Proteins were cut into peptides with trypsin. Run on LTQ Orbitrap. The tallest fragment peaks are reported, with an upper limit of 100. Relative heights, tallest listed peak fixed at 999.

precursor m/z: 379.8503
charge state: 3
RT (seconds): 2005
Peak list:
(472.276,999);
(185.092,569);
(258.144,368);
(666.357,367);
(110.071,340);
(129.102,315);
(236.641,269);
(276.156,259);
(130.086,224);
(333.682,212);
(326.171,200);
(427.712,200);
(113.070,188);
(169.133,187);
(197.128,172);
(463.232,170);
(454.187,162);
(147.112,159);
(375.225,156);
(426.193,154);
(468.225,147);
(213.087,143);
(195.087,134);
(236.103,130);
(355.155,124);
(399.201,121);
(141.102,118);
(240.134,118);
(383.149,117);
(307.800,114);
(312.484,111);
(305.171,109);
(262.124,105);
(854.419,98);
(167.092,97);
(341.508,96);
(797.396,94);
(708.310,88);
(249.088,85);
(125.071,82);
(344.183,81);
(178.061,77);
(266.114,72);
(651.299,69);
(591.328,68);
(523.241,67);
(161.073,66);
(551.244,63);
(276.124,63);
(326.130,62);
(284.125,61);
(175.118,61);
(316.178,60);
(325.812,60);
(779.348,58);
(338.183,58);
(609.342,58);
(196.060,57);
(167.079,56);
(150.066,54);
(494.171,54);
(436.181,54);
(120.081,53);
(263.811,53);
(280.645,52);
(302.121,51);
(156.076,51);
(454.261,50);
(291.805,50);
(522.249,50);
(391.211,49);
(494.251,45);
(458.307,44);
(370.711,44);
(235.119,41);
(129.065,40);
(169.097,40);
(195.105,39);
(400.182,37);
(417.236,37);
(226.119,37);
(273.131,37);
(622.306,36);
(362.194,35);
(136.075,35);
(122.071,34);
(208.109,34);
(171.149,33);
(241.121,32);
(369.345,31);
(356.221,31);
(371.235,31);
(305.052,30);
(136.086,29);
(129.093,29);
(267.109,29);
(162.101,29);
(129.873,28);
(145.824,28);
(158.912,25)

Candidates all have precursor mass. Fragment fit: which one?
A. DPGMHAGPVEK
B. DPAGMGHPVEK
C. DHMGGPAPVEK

DPAGMGHPVEK, candidate B. The b and y ion matches total 7 for A, 15 for B and 5 for C.

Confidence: high
Peak labels: 147.112 y1 | 276.156 y2 | 375.225 y3 | 472.276 y4 | 236.641 y4++ | 305.171 y5++ | 666.357 y6 | 333.682 y6++ | 797.396 y7 | 399.201 y7++ | 854.419 y8 | 427.712 y8++ | 463.232 y9++ | 341.508 y10+++ | 213.087 b2 | 284.125 b3 | 129.102 y1-H2O | 130.086 y1-NH3 | 258.144 y2-H2O | 454.261 y4-H2O | 591.328 y5-H2O | 266.114 b3-H2O | 185.092 a2 | 129.065 int. AG | 141.102 int. PA-CO | 167.092 int. GH-CO | 169.097 int. PA | 169.133 int. PV-CO | 195.087 int. GH | 197.128 int. PV | 226.119 int. PAG | 235.119 int. HP | 326.130 int. MGH | 326.171 int. PVE | 383.149 int. GMGH | 391.211 int. GHPV | 110.071 imm(H)